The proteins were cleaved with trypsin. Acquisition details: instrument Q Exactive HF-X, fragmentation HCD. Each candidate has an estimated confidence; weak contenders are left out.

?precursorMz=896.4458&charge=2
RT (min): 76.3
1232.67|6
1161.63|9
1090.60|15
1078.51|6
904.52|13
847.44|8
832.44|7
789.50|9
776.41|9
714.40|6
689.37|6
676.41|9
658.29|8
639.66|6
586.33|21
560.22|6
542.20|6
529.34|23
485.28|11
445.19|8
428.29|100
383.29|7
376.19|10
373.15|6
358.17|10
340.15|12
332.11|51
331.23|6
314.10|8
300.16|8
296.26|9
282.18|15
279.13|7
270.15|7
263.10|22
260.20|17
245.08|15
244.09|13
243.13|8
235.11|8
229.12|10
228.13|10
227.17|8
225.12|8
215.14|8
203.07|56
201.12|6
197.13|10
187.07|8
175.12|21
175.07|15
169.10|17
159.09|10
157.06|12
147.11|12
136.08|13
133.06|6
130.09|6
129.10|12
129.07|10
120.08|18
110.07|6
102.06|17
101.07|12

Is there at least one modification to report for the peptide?
No, there is none to report.

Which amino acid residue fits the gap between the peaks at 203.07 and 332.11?
Delta = 129.04; match: glutamate (E) (residue mass 129.04).

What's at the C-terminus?
K, lysine.

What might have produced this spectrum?
- SDELDAAWDLFTPALK, probability 0.99

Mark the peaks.
* 428.29 = y4
* 203.07 = b2
* 332.11 = b3
* 529.34 = y5
* 120.08 = immonium F
* 260.20 = y2
* 102.06 = immonium E
* 169.10 = internal PA
* 1090.60 = y9
* 282.18 = internal PAL
* 245.08 = internal DE
* 175.07 = a2
* 904.52 = y8
* 147.11 = y1
* 129.10 = y1-H2O
* 159.09 = immonium W
* 229.12 = internal LD
* 376.19 = internal DLF
* 676.41 = y6
* 1161.63 = y10
* 789.50 = y7
* 243.13 = internal EL
* 300.16 = internal LDA
* 215.14 = internal EL-CO
* 445.19 = b4
* 187.07 = internal DA
* 314.10 = b3-H2O
* 225.12 = internal EL-H2O
* 270.15 = internal TPA
* 560.22 = b5
* 1232.67 = y11
* 331.23 = y3
* 201.12 = internal LD-CO
* 130.09 = y1-NH3
* 542.20 = b5-H2O